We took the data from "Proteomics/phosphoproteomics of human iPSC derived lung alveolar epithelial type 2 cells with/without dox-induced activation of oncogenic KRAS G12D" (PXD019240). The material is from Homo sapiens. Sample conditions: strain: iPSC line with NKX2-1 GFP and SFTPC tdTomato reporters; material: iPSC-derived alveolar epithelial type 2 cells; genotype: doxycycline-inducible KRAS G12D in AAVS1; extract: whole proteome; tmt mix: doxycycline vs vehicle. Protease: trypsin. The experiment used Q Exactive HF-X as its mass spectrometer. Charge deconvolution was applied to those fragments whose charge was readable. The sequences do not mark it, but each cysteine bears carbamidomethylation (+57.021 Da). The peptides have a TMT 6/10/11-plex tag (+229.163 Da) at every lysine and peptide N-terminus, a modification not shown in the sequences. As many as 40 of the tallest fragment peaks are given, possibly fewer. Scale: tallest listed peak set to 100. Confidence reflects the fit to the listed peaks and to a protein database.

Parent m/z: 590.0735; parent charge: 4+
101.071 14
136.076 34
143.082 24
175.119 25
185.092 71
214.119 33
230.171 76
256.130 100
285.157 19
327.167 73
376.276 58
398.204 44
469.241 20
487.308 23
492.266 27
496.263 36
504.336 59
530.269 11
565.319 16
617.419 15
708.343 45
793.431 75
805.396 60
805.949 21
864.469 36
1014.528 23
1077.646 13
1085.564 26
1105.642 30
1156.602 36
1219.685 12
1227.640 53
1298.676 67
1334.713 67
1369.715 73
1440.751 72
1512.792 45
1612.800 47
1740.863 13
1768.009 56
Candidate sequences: {"FDQQKNDYDQLQK": 0.99}
Theoretical neutral mass: 2356.2632 Da
Mass error: +0.7 ppm
Protein match: Desmoplakin (DSP, P15924)
Residues: 1132-1144
Species: Homo sapiens
Observed mass: 2356.265 Da
Ions assigned:
376.276 → y1
504.336 → y2
617.419 → y3
492.266 → b2
1105.642 → b5
1219.685 → b6
1334.713 → b7
1612.800 → b9
1740.863 → b10
487.308 → y2-17
1077.646 → a5
101.071 → Q immonium
136.076 → Y immonium
230.171 → intact tag